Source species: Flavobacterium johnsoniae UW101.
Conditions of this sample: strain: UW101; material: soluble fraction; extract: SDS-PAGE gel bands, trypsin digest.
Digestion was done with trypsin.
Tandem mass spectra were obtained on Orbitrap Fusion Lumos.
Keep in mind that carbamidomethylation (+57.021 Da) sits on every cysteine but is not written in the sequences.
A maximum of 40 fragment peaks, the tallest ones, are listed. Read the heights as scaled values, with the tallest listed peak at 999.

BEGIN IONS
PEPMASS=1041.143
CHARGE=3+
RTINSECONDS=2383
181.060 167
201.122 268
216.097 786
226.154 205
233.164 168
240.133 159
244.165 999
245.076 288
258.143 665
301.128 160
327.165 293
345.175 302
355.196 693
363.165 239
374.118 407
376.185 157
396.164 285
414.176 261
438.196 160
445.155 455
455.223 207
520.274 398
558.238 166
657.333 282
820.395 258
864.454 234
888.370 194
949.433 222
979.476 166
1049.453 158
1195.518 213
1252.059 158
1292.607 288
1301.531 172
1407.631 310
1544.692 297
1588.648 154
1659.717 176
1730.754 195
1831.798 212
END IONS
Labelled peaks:
y2 +PK 244.165
y4 +FE 520.274
y5 +H 657.333
y6 +Y 820.395
y7 +E 949.433
y10 +TLE 1292.607
y11 +D 1407.631
y12 +H 1544.692
y13 +D 1659.717
y14 +A 1730.754
y15 +T 1831.798
b3 +SGL 258.143
b4 +S 345.175
y2-H2O 226.154
y3-H2O 355.196
b3-H2O 240.133
b4-H2O 327.165
b5-H2O 455.223
internal-LS 201.122
internal-SQ 216.097
internal-DE 245.076
internal-YH 301.128
internal-SQF 363.165
internal-DEE 374.118
internal-FLD 376.185
internal-HFE-H2O 396.164
internal-HFE 414.176
internal-DEEA 445.155
Proposed peptide: SGLSQFLDEEALTADHDTLEEYHFEPK
Confidence: high
Mods: none
Formula: C138H201N33O50
Matched intensity: 82%
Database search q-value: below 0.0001
Stretches of unproven order: S1-L3, Q5-L12, T18-E20, F24-E25, P26-K27